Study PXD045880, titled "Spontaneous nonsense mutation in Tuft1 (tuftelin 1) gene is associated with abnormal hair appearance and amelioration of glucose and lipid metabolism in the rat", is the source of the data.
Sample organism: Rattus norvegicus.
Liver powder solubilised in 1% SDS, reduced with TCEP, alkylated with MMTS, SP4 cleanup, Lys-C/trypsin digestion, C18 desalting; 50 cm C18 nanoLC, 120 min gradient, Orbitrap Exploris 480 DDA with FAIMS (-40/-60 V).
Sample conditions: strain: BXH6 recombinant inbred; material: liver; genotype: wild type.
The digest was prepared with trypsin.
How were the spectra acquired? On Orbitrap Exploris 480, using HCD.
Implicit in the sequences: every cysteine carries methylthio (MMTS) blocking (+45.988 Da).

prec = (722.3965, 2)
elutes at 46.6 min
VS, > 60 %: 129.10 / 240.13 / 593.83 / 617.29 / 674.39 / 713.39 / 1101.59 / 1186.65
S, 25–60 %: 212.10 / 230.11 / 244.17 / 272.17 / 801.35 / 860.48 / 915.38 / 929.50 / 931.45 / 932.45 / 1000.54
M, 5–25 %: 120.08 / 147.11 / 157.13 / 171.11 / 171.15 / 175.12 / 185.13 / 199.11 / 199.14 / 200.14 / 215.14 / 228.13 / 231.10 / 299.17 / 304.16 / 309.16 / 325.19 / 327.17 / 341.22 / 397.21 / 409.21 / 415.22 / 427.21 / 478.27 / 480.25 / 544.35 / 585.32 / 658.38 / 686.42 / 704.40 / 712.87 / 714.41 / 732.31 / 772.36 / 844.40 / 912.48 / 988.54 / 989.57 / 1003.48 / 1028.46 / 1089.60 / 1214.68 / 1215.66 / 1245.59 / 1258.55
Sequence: EKPTQSVPVSFPK
Est. probability: 0.99
Molecular formula: C66H106N16O20; Calculated mass: 1442.7769 Da; Bond coverage: 8 of 12; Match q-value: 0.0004; Taxon: Rattus norvegicus; Precursor neutral mass: 1442.778 Da; Stretches of unproven order: E1-K2, S6-V7, P8-V9, S10-F11
Labelled peaks: {"F immonium": 120.08, "y1-H2O": 129.10, "y1": 147.11, "b2-H2O": 240.13, "y2": 244.17, "b6-H2O^2": 327.17, "y4": 478.27, "y11^2": 593.83, "y6": 674.39, "parent-H2O^2": 713.39, "y8": 860.48, "y9": 988.54, "y10": 1089.60, "y11": 1186.65}